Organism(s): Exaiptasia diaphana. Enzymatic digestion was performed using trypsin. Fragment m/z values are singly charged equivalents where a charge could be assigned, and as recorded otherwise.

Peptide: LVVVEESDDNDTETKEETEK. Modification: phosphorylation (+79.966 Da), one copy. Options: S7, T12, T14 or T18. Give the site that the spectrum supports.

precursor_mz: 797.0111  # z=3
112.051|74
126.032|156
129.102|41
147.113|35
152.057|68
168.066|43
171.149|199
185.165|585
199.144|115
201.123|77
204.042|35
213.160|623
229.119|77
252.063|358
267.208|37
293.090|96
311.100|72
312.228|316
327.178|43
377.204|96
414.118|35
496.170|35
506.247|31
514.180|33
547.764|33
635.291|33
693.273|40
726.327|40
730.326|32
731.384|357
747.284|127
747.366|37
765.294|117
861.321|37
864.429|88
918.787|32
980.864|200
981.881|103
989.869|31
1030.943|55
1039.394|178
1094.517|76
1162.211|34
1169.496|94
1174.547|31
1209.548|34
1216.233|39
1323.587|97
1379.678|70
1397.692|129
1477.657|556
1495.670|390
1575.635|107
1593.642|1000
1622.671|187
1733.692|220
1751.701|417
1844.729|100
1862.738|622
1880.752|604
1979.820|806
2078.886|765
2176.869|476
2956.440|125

Localized to S7: LVVVEES(ph)DDNDTETKEETEK. Supporting ion data: y9 at 1094.517, y10 at 1209.548 and y11 at 1323.587. Fit: S7, not T12. Take y7 at 864.429, y9 at 1094.517 and y11 at 1323.587: this evidence fits S7 and not T14. Evidence: y3 at 377.204, y7 at 864.429 and y11 at 1323.587. Fits S7. Does not fit T18.

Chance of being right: 99%
Interpreted peaks: y1-H2O 129.102 | y1 147.113 | int(VV-CO) 171.149 | a2 185.165 | int(VV) 199.144 | int(VE-CO) 201.123 | b2 213.160 | int(VE) 229.119 | b3 312.228 | y3 377.204 | y4 506.247 | y9 2+ 547.764 | y5 635.291 | y17 3+ 693.273 | y7 864.429 | y16-H2O 2+ 980.864 | y16 2+ 989.869 | y17 2+ 1039.394 | y9 1094.517 | y10 1209.548 | y11 1323.587 | y14-H3PO4 1622.671 | y15-H3PO4 1751.701 | y16-H3PO4 1880.752 | y17-H3PO4 1979.820 | y18-H3PO4 2078.886 | y18 2176.869